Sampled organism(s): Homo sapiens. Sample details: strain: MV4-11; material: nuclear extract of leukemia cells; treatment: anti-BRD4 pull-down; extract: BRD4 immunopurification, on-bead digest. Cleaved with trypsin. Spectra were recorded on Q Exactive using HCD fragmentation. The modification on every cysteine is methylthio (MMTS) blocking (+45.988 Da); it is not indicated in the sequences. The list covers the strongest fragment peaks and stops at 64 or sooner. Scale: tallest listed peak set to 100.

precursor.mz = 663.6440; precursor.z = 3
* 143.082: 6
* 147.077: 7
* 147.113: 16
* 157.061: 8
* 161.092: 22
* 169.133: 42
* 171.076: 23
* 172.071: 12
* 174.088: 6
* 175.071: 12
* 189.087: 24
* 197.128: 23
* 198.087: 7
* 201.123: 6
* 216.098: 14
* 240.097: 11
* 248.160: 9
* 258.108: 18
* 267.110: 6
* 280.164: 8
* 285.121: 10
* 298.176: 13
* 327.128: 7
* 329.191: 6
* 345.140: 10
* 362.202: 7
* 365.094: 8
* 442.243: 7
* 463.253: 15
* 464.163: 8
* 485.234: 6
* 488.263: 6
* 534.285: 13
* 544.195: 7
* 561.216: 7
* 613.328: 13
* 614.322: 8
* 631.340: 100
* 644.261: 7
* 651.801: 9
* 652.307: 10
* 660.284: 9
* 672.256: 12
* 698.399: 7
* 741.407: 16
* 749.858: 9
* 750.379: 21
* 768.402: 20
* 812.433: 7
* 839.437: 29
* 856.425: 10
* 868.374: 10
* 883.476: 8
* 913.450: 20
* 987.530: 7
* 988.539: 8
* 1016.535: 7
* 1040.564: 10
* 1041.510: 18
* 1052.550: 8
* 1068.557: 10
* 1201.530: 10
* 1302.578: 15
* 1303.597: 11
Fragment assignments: 147.113 [y1], 248.160 [y2], 362.202 [y3], 463.253 [y4], 534.285 [y5], 631.340 [y6], 768.402 [y7], 839.437 [y8], 1052.550 [y10], 1201.530 [y11], 1302.578 [y12], 651.801 [y12^2+], 749.858 [y14^2+], 189.087 [b2], 613.328 [y6-H2O], 614.322 [y6-NH3], 750.379 [y7-H2O], 171.076 [b2-H2O], 258.108 [b3-H2O], 345.140 [b4-H2O], 161.092 [a2], 147.077 [int SS-CO], 157.061 [int SS-H2O], 169.133 [int PV-CO], 175.071 [int SS], 197.128 [int PV], 198.087 [int SQ-H2O], 201.123 [int VT], 216.098 [int SQ], 280.164 [int PVT-H2O], 298.176 [int PVT], 365.094 [int TCN], 464.163 [int VTCN], 485.234 [int PATNT], 561.216 [int PVTCN], 660.284 [int PVTCNV], 652.307 [y12^2+ 13C]
Leading candidate: TSSSQPVTCNVAHPATNTK (99%)
Modifications: only the fixed ones
Calculated monoisotopic mass: 1987.9092 Da
Mass error: +0.5 ppm
Cleavages seen: 13 of 18
Measured neutral mass: 1987.910 Da
Specificity: one end was not made by the enzyme
Order not shown by the fragments: T1-S2, S3-Q5, P6-V7, N10-V11